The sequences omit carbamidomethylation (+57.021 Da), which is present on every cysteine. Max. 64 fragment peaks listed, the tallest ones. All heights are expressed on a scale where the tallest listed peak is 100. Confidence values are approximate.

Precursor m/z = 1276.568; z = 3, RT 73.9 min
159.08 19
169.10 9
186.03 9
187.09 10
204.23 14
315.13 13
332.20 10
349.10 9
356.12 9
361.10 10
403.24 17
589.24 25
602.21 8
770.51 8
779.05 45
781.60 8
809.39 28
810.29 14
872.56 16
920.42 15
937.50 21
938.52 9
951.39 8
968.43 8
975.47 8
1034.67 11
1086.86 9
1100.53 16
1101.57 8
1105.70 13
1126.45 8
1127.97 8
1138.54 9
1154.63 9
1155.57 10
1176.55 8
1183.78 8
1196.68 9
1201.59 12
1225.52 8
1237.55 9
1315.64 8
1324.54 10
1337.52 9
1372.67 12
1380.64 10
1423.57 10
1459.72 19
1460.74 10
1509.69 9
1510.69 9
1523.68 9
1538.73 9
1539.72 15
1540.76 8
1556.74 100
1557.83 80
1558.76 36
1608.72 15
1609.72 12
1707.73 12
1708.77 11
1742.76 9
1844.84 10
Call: GQGEYSGSWSHGFEVVGGYTWPSGNTYQGYWAQGK
How sure: near certain, 99%
Modified residues: none
Intensity explained: 71%
Species: Homo sapiens
Measured neutral mass: 3826.682 Da
Fragment assignments:
| m/z | ion |
|---|---|
| 159.08 | Imm-W |
| 169.10 | b2-17 |
| 186.03 | b2 |
| 187.09 | y2-17 |
| 204.23 | y2 |
| 315.13 | y3-17 |
| 332.20 | y3 |
| 403.24 | y4 |
| 589.24 | y5 |
| 779.05 | y14^2 |
| 809.39 | y7 |
| 810.29 | y7 13C |
| 920.42 | y8-17 |
| 937.50 | y8 |
| 938.52 | y8 13C |
| 1034.67 | b20-18^2 |
| 1100.53 | y9 |
| 1127.97 | b21-17^2 or b21-18^2 |
| 1176.55 | b11 |
| 1183.78 | y10-18 |
| 1201.59 | y10 |
| 1315.64 | y11 |
| 1372.67 | y12 |
| 1380.64 | b13 |
| 1459.72 | y13 |
| 1460.74 | y13 13C |
| 1509.69 | b14 |
| 1510.69 | b14 13C |
| 1538.73 | b29^2 or y14-18 |
| 1539.72 | y14-17 |
| 1540.76 | y14-17 13C |
| 1556.74 | y14 |
| 1557.83 | y14 13C |
| 1608.72 | b15 |
| 1609.72 | b15 13C |
| 1707.73 | b16 |
| 1708.77 | b16 13C |
| 1742.76 | y15 |

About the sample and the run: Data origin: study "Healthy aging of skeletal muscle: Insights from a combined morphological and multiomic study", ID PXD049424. Derived from Homo sapiens. The digestion used trypsin. Instrument and fragmentation method: Orbitrap Fusion Lumos, HCD. Fragment tolerance: 0.5 m/z.